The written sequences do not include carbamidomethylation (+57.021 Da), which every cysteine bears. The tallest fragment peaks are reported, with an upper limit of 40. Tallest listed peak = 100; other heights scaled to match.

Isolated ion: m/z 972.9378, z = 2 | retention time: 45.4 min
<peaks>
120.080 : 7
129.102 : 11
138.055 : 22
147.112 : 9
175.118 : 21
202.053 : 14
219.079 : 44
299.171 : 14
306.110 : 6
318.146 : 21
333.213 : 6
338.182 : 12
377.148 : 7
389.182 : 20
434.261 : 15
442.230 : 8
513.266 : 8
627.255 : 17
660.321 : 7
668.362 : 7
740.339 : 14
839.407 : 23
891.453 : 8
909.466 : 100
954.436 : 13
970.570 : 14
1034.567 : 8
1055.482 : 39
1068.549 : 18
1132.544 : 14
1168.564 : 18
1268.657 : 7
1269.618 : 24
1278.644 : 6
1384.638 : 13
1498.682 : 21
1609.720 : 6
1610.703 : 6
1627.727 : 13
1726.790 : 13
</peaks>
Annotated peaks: none made
Assignment: unknown
Measured neutral mass: 1943.861 Da

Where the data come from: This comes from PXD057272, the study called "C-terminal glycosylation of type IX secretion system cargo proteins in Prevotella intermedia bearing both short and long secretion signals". The material is from Prevotella intermedia ATCC 25611 = DSM 20706. Experimental condition: strain: ATCC 25611; medium: brain-heart infusion and tryptic soy broth with hemin, vitamin K and cysteine; time: 24 h growth. The protease used was trypsin. The mass spectrometer was Orbitrap Fusion Lumos.